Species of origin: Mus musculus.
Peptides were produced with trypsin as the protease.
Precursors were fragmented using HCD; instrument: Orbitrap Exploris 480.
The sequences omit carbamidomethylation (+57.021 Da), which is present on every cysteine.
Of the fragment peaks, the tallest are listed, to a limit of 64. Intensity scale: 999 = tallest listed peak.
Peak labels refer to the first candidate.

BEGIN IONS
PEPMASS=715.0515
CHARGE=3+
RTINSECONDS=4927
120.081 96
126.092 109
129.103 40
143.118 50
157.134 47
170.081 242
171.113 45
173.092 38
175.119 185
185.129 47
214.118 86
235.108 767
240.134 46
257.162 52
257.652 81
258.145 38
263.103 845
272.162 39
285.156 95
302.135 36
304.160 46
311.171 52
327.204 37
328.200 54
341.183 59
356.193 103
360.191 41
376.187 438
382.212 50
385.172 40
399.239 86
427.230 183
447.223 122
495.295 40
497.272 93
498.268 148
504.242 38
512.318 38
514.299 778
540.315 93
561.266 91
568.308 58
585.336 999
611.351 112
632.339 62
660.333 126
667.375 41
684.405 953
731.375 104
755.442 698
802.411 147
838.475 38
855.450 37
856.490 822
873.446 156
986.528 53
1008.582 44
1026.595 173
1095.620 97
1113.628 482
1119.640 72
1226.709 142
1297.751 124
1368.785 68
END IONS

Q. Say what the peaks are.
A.
120.08 → immonium F
143.12 → internal VA-CO
157.13 → internal LA-CO
171.11 → internal VA
173.09 → internal TA
175.12 → y1
185.13 → internal LA
214.12 → internal GGV
235.11 → a2
257.65 → y4^2+
263.10 → b2
272.16 → internal AIS
285.16 → internal AGGV
302.14 → internal SK(mal)
304.16 → y2
327.20 → internal AAAI
376.19 → b3
399.24 → y3-H2O
447.22 → b4
497.27 → y4-NH3
504.24 → b5
514.30 → y4
561.27 → b6
568.31 → y5-NH3
585.34 → y5
632.34 → a7
660.33 → b7
667.38 → y6-NH3
684.41 → y6
731.38 → b8
755.44 → y7
802.41 → b9
838.48 → y8-H2O
856.49 → y8
873.45 → b10
986.53 → b11

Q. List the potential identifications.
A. DFLAGGVAAAISK(mal)TAVAPIER, secure

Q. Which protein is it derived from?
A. ADP/ATP translocase 2 (Slc25a5, P51881), residues 11 to 31.